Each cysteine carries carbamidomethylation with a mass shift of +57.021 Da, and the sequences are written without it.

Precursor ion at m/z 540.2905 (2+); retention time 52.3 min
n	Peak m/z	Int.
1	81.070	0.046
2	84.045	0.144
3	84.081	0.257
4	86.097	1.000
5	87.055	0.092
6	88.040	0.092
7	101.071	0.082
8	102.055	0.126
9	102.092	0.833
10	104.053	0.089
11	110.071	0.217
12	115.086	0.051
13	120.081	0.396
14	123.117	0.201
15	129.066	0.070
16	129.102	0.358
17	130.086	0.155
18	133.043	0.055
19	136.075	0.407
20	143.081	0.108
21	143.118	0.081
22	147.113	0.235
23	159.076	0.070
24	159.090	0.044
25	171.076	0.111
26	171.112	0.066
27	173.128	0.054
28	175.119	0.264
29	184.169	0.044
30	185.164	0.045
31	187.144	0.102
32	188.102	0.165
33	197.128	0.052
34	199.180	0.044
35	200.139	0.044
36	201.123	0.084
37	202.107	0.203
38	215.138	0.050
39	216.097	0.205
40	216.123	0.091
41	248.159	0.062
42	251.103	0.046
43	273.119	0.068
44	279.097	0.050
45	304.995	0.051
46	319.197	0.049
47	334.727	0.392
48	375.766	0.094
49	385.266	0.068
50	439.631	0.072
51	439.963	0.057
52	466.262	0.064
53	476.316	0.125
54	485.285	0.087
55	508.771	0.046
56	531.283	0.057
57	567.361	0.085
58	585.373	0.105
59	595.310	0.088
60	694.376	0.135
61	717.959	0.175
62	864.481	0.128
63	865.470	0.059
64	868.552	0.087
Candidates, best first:
  NTGIVEFATK: confident, 99%
Molecular formula: C48H78N12O16
Monoisotopic mass: 1078.5659 Da
Precursor error: +0.5 ppm
Matched intensity: 42%
Cleavages seen: 8 of 9
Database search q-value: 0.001
Order not fixed by the main ion series: N1-T2
Fragment annotation: y1 (147.11) | y2 (248.16) | y3 (319.20) | y4 (466.26) | y5 (595.31) | y6 (694.38) | y8 (864.48) | b2 (216.10) | b3 (273.12) | y1-H2O (129.10) | y1-NH3 (130.09) | a1 (87.06) | a2 (188.10) | p-H2O++ (531.28) | immonium E-H2O (84.05) | immonium K-NH3 (84.08) | immonium L/I (86.10) | immonium E (102.06) | immonium F (120.08)

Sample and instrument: Cleavage enzyme: trypsin. The instrument was Q Exactive HF-X, and the fragmentation method was HCD.